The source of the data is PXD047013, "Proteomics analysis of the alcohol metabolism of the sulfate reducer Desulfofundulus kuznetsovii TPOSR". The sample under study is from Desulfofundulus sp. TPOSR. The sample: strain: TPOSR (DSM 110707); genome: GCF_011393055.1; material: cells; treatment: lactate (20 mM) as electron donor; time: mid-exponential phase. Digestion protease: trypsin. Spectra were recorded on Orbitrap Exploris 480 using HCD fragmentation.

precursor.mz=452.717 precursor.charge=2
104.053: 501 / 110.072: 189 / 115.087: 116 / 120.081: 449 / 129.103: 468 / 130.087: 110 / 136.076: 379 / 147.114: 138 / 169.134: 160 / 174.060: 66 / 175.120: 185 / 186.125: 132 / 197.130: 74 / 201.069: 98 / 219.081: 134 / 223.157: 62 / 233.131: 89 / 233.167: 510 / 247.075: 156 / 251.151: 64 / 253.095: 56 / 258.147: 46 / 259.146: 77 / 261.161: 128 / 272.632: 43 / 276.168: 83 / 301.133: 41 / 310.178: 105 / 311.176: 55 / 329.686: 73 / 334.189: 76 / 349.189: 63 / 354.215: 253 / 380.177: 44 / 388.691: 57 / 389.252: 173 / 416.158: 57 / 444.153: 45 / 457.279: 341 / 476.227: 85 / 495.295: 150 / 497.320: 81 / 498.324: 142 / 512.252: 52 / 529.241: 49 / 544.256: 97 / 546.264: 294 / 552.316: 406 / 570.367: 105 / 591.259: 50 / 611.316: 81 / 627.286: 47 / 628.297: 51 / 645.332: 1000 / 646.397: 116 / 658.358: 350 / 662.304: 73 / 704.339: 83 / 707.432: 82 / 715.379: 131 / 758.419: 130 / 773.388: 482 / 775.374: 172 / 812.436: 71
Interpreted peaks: 147.114 y_1+ +K, 310.178 y_2+ +Y, 495.295 y_4+ +GK, 658.358 y_5+ +Y, 329.686 y_5++, 773.388 y_6+ +D, 247.075 b_2+ +MD, 129.103 y_1-H2O+, 130.087 y_1-NH3+, 219.081 a_2+, 349.189 int(YGK), 512.252 int(YGKY), 104.053 imm(M), 136.076 imm(Y)
Best hit: MDYGKYK
Estimated confidence: very likely, 95%
Also possible: n/a
Molecular formula: C41H61N9O12S | Theoretical neutral mass: 903.4160 Da | Matched intensity: 31% | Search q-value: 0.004 | Neutral mass: 903.419 Da | Cleavage: one end was not made by the enzyme | Order not fixed by the main ion series: G4-K5